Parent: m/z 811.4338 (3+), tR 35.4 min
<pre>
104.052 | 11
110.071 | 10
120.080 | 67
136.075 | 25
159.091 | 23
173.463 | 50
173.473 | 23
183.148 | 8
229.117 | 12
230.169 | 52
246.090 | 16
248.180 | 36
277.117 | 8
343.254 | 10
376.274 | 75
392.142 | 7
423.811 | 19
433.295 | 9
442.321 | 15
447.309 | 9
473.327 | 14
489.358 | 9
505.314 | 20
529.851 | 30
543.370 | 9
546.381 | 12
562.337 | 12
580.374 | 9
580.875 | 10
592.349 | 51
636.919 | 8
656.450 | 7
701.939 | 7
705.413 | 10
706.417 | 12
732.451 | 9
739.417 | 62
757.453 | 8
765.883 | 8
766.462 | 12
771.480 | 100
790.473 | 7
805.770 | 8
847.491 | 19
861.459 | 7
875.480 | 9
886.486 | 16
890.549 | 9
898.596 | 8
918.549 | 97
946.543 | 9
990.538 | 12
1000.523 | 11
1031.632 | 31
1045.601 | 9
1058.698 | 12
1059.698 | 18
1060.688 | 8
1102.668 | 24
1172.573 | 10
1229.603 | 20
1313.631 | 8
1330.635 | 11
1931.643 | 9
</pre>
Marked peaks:
376.274	y1
505.314	y2
592.349	y3
739.417	y4
886.486	y5
1000.523	y6
1172.573	y8
1229.603	y9
1330.635	y10
343.254	b1
442.321	b2
543.370	b3
656.450	b4
771.480	b5
918.549	b6
1031.632	b7
1102.668	b8
1313.631	y10-NH3
890.549	a6
805.770	p-NH3+++
229.117	int LD
120.080	F immonium
230.169	whole tag
Best hit: (tmt)-IVTLDFIATGGDNFFSEK(tmt) [0.90]
Modified residues: a TMT 6/10/11-plex tag on the N-terminus and a TMT 6/10/11-plex tag on K18; Error: -10.1 ppm; Organism: Chaetomium thermophilum; Observed mass: 2431.280 Da; Order not shown by the fragments: G11-D12

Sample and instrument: The sample was prepared from Thermochaetoides thermophila. The sample: strain: CGMCC 3.17990; material: mycelium; medium: CCM medium; time: 3 days growth; temperature: 30, 50 and 55 °C mixed in one TMT set; fraction: 9. Digestion protease: trypsin. Acquired on Q Exactive Plus with HCD.